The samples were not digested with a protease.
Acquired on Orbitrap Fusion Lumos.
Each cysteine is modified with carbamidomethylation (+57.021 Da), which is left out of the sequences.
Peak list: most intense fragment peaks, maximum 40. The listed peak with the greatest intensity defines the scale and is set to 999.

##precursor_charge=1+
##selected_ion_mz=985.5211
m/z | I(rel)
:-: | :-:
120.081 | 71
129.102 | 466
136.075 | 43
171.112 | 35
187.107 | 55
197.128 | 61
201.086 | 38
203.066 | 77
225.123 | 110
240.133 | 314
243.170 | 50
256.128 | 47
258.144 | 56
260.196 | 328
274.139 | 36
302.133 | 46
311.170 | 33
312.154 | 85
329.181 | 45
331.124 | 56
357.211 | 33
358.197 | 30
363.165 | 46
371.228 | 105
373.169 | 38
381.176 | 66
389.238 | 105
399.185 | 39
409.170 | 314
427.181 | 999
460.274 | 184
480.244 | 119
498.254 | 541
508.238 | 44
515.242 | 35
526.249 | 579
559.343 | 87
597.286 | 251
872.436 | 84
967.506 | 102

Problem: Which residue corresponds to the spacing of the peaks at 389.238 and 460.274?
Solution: The difference is 71.036, which corresponds to alanine (A), residue mass 71.037.

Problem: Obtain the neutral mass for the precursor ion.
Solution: Mass (neutral) 984.514 Da, computed as (m/z − 1.00728) × 1.

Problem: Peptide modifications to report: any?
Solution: Yep: cyclisation to pyroglutamate on the N-terminus.

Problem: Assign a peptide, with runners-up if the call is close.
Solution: [-17.0265]-QLSDVAEKL
Assignment confidence: confident

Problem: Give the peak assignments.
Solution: 260.196 is y(2), 389.238 is y(3), 460.274 is y(4), 559.343 is y(5), 225.123 is b(2), 312.154 is b(3), 427.181 is b(4), 526.249 is b(5), 597.286 is b(6), 371.228 is y(3)-18, 409.170 is b(4)-18, 508.238 is b(5)-18, 197.128 is a(2), 399.185 is a(4), 498.254 is a(5), 967.506 is precursor-18, 171.112 is internal VA, 201.086 is internal AE, 203.066 is internal SD, 240.133 is internal EK-18, 258.144 is internal EK, 302.133 is internal SDV, 311.170 is internal AEK-18, 329.181 is internal AEK, 373.169 is internal SDVA

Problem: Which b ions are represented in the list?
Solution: b2, b3, b4, b5 and b6.

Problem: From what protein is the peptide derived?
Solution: E3 ubiquitin-protein ligase RNF213 (RNF213, Q63HN8, Homo sapiens), residues 2584 to 2592.

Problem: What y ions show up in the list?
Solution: y2, y3, y4 and y5.